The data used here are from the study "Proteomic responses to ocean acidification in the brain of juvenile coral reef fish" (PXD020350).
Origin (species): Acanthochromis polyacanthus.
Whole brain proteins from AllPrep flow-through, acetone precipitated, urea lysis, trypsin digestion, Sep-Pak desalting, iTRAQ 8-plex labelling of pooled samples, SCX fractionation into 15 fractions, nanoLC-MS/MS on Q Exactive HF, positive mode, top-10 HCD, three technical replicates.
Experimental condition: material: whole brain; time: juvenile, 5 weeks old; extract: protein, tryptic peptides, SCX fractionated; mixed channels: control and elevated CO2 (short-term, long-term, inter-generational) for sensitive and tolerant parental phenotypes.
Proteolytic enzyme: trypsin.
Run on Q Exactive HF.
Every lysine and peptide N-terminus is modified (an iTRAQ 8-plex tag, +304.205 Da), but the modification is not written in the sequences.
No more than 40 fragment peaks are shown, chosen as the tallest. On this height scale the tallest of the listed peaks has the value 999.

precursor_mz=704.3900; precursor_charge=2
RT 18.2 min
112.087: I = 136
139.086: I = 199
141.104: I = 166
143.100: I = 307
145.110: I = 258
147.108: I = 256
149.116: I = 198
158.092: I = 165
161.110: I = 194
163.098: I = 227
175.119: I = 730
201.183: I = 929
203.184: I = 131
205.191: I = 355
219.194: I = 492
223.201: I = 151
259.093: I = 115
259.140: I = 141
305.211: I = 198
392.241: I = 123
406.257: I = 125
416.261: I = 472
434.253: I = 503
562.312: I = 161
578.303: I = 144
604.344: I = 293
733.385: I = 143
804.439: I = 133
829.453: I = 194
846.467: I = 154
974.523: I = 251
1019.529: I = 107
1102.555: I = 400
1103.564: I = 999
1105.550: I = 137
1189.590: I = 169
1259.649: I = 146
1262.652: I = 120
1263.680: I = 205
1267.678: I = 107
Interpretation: EQLESQITR
P(correct): 99%
Other candidates: none in contention
Molecular formula: C52[13C]7H102N17[15N]O21
Theoretical neutral mass: 1406.7672 Da
Error: -1.3 ppm
Bonds covered: 6 of 8
Observed mass: 1406.765 Da
Ions assigned: 112.09 is immonium R-NH3 | 158.09 is y1-NH3 | 175.12 is y1 | 259.14 is y2-NH3 | 305.21 is cleaved tag | 406.26 is a1 | 434.25 is b1 | 562.31 is b2 | 604.34 is y5 | 733.39 is y6 | 804.44 is b4 | 846.47 is y7 | 974.52 is y8 | 1019.53 is b6